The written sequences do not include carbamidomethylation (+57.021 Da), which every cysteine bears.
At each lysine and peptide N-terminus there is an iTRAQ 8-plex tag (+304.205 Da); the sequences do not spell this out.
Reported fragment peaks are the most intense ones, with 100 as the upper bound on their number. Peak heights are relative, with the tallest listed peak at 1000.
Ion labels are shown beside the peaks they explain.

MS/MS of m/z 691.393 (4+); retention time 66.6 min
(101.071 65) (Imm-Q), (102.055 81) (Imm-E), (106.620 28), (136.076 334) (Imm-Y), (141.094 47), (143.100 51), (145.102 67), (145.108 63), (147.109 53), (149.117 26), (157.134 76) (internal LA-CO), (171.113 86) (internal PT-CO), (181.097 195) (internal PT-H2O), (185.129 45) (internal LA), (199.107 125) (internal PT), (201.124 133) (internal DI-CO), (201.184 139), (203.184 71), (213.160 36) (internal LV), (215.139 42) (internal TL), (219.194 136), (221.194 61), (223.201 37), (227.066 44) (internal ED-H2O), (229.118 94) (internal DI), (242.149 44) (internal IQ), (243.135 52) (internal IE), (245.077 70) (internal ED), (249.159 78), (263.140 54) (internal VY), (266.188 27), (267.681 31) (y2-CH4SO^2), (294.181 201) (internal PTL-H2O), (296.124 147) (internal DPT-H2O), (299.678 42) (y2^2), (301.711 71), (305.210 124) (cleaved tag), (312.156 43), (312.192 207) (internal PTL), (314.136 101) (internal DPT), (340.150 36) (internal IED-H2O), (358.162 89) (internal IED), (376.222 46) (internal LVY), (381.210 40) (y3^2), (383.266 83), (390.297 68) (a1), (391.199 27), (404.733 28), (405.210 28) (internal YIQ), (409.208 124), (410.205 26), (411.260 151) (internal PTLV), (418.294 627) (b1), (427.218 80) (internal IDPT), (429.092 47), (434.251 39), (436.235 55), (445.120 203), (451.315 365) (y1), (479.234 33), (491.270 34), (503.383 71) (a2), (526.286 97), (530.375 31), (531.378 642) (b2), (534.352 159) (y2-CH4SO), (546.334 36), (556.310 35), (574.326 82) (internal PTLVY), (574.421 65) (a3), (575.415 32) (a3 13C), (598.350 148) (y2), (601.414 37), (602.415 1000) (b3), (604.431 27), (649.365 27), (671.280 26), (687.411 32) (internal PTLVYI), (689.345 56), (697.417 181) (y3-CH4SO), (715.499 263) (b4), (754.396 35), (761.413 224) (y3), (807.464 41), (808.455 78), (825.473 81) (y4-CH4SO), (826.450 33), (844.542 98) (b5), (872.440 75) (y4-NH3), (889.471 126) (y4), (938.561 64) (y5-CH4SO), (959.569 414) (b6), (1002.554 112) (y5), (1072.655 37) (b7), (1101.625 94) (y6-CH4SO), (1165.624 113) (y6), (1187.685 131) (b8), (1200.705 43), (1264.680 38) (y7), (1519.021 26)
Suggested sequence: LLAIEDIDPTLVYIQYM(ox)K (near certain)
Mods: oxidation on M17
Calculated mass: 2761.5437 Da
Cleavages seen: 15 of 17
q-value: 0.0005
From protein: Cleavage stimulation factor subunit 3 (Cstf3, F1M4W7)
Location: 366-383
Observed mass: 2761.543 Da
Residues whose order the peaks leave open: P9-L11

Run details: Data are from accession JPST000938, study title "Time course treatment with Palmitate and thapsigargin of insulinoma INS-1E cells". Organism: Rattus rattus. Sample details: material: INS-1E insulinoma cells; strain: INS-1E. Proteins were subjected to digestion with trypsin. Spectra from LTQ Orbitrap Velos, fragmentation method HCD.